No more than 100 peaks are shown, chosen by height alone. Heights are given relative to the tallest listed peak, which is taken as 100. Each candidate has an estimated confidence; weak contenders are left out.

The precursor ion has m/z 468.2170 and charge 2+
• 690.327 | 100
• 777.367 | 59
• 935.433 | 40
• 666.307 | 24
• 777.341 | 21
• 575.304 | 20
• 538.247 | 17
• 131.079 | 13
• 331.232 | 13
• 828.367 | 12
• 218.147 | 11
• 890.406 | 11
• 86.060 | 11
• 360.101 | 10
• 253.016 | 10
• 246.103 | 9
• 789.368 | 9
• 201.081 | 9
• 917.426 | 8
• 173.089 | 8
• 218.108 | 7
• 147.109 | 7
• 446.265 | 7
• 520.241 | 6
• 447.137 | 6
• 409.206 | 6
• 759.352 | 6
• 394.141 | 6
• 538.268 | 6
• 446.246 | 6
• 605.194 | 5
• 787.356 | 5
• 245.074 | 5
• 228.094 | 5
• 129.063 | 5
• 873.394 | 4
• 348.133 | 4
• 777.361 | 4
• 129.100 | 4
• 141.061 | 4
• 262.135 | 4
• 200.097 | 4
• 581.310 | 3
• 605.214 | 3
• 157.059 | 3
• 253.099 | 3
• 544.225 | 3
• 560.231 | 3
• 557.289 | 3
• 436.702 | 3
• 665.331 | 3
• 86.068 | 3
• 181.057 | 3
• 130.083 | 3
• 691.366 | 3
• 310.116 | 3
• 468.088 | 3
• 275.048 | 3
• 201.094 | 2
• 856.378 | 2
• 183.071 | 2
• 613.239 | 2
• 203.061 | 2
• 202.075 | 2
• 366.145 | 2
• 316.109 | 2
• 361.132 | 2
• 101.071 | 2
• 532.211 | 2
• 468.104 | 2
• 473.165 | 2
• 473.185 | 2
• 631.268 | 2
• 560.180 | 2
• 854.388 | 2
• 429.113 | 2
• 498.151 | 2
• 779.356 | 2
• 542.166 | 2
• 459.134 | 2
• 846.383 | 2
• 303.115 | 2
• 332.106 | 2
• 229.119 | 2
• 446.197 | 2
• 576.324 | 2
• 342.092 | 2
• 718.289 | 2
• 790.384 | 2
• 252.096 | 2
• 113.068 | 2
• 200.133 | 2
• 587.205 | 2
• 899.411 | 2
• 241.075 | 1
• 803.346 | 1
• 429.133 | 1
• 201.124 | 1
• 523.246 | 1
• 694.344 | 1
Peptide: [Carbamidomethyl]-TSDEDLAK
Certainty: 85%
Alternatives: something unlisted [15%]
Formula: C37H62N10O18; Monoisotopic mass: 934.4244 Da; Precursor mass error: -5.2 ppm; Matched intensity: 39%; Bonds covered: 6 of 7
Peaks accounted for: 131.079 = a1, 201.124 = y2-NH3, 218.147 = y2, 228.094 = b2-H2O, 331.232 = y3, 332.106 = internal SDE, 342.092 = internal DED-H2O, 360.101 = internal DED, 361.132 = b3, 446.265 = y4, 447.137 = internal SDED, 473.185 = internal DEDL, 557.289 = y5-H2O, 575.304 = y5, 587.205 = b5-H2O, 605.214 = b5, 690.327 = y6, 718.289 = b6, 759.352 = y7-H2O, 777.361 = y7, 935.433 = parent

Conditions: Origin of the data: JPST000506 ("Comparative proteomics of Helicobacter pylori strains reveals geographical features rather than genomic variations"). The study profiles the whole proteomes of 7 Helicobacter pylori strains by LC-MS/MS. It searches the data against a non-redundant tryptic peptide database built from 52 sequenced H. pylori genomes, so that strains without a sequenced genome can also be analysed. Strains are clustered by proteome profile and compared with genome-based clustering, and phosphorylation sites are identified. Recorded for this sample: organism: Helicobacter pylori. The peptides come from proteins digested with trypsin.